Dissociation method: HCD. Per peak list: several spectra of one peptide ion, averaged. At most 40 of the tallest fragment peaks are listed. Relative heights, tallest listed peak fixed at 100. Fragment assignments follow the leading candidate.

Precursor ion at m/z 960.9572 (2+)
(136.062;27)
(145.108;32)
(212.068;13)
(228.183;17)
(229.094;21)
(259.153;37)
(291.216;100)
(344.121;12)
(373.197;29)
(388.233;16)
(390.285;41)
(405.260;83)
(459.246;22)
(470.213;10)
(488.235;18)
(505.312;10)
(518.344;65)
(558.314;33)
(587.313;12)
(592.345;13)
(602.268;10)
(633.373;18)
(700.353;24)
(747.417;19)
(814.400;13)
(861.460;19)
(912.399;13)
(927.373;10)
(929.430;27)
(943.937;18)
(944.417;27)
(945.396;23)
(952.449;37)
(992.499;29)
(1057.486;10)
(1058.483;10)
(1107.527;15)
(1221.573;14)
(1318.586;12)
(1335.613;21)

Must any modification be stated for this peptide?
Affirmative: an iTRAQ 4-plex tag on the N-terminus and an iTRAQ 4-plex tag on K14.

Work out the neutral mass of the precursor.
The expression (m/z − 1.00728) × 2 evaluates to 1919.900 Da.

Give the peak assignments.
291.22,y1 +K(+144.10)
405.26,y2 +N
518.34,y3 +I
633.37,y4 +D
747.42,y5 +N
861.46,y6 +N
992.50,y7 +M
1107.53,y8 +D
1221.57,y9 +N
1335.61,y10 +N
259.15,b1 +(+144.10)-N
373.20,b2 +N
700.35,b5 +NVN
814.40,b6 +N
929.43,b7 +D
388.23,y2-NH3
1318.59,y10-NH3
470.21,b3-NH3
912.40,b7-NH3
459.25,a3
952.45,parent-NH3²⁺
229.09,internal NN
344.12,internal NND
145.11,whole tag

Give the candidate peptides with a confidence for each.
1. (+144.10)-NNNVNNDMNNDINK(+144.10)	very strong, 99%

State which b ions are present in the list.
b1, b2, b5, b6 and b7.